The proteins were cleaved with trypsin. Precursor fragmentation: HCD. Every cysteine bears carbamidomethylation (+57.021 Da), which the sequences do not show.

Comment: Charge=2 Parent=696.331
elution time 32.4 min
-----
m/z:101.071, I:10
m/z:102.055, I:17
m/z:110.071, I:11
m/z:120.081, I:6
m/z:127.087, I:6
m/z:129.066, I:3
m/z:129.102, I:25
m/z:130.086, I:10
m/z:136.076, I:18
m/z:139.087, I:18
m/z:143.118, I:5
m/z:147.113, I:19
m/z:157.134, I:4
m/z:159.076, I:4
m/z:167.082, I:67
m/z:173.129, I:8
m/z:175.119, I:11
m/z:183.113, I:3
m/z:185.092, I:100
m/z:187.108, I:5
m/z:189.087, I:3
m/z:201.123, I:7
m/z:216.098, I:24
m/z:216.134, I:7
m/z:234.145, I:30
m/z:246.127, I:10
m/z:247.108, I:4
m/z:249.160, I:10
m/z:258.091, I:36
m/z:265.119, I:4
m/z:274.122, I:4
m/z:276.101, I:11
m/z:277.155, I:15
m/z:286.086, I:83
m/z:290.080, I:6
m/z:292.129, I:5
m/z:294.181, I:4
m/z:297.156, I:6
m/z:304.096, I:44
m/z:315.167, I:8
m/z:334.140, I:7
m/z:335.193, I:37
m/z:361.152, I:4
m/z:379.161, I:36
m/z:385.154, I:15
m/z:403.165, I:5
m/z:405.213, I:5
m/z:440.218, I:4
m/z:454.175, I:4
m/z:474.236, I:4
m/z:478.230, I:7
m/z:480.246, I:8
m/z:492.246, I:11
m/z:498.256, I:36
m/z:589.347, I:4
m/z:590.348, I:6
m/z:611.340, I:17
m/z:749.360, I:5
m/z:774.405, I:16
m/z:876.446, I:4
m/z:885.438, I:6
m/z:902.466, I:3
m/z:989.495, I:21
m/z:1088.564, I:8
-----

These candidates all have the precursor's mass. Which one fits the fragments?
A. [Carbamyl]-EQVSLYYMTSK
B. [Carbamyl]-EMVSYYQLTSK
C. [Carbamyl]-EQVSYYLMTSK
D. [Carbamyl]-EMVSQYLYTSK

Selected: D, [Carbamyl]-EMVSQYLYTSK.

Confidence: 99%
Ion assignments: 101.071 imm(Q), 102.055 imm(E), 129.102 y1-H2O, 130.086 y1-NH3, 136.076 imm(Y), 147.113 y1, 187.108 internal VS, 189.087 internal TS, 216.098 internal SQ, 216.134 y2-H2O, 234.145 y2, 247.108 internal YT-H2O, 249.160 internal YL-CO, 265.119 internal YT, 276.101 a2, 277.155 internal YL, 286.086 b2-H2O, 292.129 internal QY, 297.156 internal VSQ-H2O, 304.096 b2, 315.167 internal VSQ, 335.193 y3, 361.152 internal SQY-H2O, 379.161 internal SQY, 385.154 b3-H2O, 403.165 b3, 405.213 internal QYL, 440.218 internal YLY, 478.230 internal VSQY, 480.246 y4-H2O, 492.246 internal SQYL, 498.256 y4, 611.340 y5, 774.405 y6, 885.438 y7-NH3, 902.466 y7, 989.495 y8, 1088.564 y9